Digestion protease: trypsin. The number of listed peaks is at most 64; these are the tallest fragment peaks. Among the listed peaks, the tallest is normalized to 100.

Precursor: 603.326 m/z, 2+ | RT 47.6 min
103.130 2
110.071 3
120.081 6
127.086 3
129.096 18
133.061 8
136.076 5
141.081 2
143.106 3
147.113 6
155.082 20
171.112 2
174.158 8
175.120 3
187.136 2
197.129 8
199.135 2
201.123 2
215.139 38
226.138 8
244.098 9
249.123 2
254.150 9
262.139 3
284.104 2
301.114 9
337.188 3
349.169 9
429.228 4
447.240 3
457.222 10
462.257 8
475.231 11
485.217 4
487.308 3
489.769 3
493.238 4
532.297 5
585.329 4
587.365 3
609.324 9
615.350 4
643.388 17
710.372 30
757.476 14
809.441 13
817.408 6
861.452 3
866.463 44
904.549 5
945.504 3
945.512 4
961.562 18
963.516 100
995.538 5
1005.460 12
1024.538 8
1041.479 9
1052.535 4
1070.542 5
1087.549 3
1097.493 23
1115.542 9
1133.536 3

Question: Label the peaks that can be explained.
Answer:
147.113: y1
262.139: y2
349.169: y3
462.257: y4
609.324: y5
710.372: y6
809.441: y7
866.463: y8
963.516: y9
945.504: y9-H2O
215.139: a2
127.086: int. PG-CO
155.082: int. PG
201.123: int. VT
249.123: int. TF
254.150: int. PGV
615.350: int. PGVTFL
120.081: immonium F

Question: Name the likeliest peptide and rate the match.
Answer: ELPGVTFLSN(deam)K [confident, 99%]

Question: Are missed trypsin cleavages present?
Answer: There are none.

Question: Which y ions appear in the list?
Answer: y1, y2, y3, y4, y5, y6, y7, y8 and y9.

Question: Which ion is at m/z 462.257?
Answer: m/z 462.257 represents y4, namely the last 4 residues (LSNK), charge 1+.